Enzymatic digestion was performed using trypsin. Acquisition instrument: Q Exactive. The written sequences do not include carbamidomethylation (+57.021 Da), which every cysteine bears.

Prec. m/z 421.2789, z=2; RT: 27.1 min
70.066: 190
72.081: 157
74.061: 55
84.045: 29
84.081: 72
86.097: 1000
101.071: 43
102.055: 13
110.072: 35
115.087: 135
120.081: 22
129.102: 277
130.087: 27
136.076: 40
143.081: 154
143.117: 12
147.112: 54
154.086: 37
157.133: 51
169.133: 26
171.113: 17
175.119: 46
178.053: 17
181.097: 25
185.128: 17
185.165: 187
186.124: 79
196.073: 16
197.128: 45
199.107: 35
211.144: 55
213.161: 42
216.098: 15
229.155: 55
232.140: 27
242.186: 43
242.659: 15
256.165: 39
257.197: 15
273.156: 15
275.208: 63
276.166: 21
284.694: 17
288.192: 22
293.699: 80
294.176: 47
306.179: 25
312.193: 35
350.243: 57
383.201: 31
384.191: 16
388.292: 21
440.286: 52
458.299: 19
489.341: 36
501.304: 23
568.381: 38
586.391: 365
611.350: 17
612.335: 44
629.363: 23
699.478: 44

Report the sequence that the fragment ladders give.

With m/z 421.2789 and charge 2+, the precursor has a neutral mass of 840.543 Da.

y ladder, read from the C-terminal end, beginning with water plus a proton (19.018):
y1 147.112: +128.094 = K
y2 275.208: +128.096 = K
y3 388.292: +113.084 = L/I
y4 489.341: +101.049 = T
y5 586.391: +97.050 = P
y6 699.478: +113.087 = L/I
MH+ - last y ion: 142.07 = a gap consistent with A + A

b ions read from the N-terminal end; the starting point is a proton (1.007):
b2 143.081: +142.074 = a gap consistent with A + A
b3 256.165: +113.084 = L/I

Combined: (142.074 Da)LPTLKK. These steps give only the mass of each gap. Any L could be I.

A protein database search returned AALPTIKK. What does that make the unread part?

142.074 = AA (calculated 142.074)
Peptide mass: 840.543 Da (calculated).

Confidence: 0.99
Marked peaks: immonium P at 70.066; immonium T at 74.061; immonium K-NH3 at 84.081; immonium L/I at 86.097; a(2) at 115.087; y(1)-H2O at 129.102; y(1)-NH3 at 130.087; b(2) at 143.081; y(1) at 147.112; internal AL-CO at 157.133; internal PT-CO at 171.113; internal PT-H2O at 181.097; internal AL at 185.128; internal PT at 199.107; internal LP at 211.144; internal IK at 242.186; b(3) at 256.165; y(2)-H2O at 257.197; y(2) at 275.208; y(5)-H2O++ at 284.694; y(5)++ at 293.699; internal LPT at 312.193; y(6)++ at 350.243; y(3) at 388.292; internal PTIK at 440.286; y(4) at 489.341; y(5)-H2O at 568.381; y(5) at 586.391; y(6) at 699.478